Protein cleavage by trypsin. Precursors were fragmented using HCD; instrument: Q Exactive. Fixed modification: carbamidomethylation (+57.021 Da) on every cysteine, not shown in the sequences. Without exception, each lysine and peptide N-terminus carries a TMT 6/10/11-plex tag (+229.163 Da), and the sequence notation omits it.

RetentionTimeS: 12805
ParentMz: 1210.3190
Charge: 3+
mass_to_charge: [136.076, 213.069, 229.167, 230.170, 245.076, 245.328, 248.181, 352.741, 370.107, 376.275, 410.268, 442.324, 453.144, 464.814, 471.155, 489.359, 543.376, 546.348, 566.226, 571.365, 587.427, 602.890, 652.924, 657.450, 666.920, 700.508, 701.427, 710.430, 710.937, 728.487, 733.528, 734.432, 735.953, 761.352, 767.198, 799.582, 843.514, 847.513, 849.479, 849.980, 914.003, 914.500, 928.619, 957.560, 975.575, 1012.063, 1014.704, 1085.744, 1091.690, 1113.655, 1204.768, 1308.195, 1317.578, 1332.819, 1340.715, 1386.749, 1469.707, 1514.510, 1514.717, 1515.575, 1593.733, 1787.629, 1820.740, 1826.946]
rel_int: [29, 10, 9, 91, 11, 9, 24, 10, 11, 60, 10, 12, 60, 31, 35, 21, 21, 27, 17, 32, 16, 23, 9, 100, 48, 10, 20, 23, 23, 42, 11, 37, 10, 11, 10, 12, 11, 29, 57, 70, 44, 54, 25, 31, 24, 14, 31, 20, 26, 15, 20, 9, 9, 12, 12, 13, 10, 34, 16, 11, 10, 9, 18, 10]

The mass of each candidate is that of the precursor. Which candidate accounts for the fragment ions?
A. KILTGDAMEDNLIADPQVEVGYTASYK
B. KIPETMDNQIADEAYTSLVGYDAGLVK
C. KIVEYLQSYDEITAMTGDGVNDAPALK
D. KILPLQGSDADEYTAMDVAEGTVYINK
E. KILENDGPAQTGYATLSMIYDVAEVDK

Candidate C, KIVEYLQSYDEITAMTGDGVNDAPALK.

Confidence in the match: 99%
Fragment assignments: y1 376.275 | y2 489.359 | y4 657.450 | y5 728.487 | y6 843.514 | y7 957.560 | y9 1113.655 | y12 1386.749 | b1 587.427 | b2 700.508 | b3 799.582 | b4 928.619 | b4(2+) 464.814 | b5 1091.690 | b5(2+) 546.348 | b6 1204.768 | b6(2+) 602.890 | b7 1332.819 | b7(2+) 666.920 | b8(2+) 710.430 | b10(2+) 849.479 | b11(2+) 914.003 | y3-NH3 543.376 | b8-H2O(2+) 701.427 | b13-H2O(2+) 1012.063 | DE internal 245.076 | Y immonium 136.076 | tag ion 230.170 | b8(2+) M+1 710.937 | b10(2+) M+1 849.980 | b11(2+) M+1 914.500